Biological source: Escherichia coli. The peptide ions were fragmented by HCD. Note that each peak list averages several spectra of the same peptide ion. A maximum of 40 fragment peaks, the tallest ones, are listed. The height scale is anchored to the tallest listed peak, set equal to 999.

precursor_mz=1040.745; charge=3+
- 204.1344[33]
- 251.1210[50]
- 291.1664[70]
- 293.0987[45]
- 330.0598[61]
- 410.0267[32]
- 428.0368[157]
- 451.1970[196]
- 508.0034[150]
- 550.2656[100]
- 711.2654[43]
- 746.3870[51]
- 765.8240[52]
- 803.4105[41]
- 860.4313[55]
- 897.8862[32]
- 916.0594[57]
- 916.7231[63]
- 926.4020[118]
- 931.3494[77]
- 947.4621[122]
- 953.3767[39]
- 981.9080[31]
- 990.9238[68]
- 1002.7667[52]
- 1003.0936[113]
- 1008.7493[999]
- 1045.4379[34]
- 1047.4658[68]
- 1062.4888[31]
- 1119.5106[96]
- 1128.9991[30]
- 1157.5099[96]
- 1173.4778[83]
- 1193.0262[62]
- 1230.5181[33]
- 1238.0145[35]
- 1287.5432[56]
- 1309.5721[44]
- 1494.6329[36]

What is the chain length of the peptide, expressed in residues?
The peptide has 29 residues.

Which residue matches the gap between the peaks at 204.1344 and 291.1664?
Difference 87.0320, in line with serine (S) (residue mass 87.0320).

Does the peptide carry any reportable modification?
Yes, as follows: phosphorylation on S1, oxidation on M3, carbamidomethylation on C5, carbamidomethylation on C16 and carbamidomethylation on C26.

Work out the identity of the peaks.
204.1344 (y2), 291.1664 (y3), 451.1970 (y4), 550.2656 (y5), 746.3870 (y7), 803.4105 (y8), 860.4313 (y9), 897.8862 (y18^2), 926.4020 (y19^2), 947.4621 (y10), 990.9238 (y20^2), 1047.4658 (y21^2), 1062.4888 (y11), 1119.5106 (y12), 1128.9991 (y22^2), 1157.5099 (y23^2), 1193.0262 (y24^2), 1494.6329 (y15)

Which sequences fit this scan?
#1 S[+79.9663]NM[+15.9949]FC[+57.0215]AGYLEGGKDSC[+57.0215]QGDSGGPVVC[+57.0215]SGK, 0.99

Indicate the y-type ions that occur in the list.
y2, y3, y4, y5, y7, y8, y9, y10, y11, y12, y15, y18, y19, y20, y21, y22, y23 and y24.

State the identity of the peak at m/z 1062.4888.
m/z 1062.4888 = y11; the last 11 residues (DSGGPVVCSGK), charge 1+.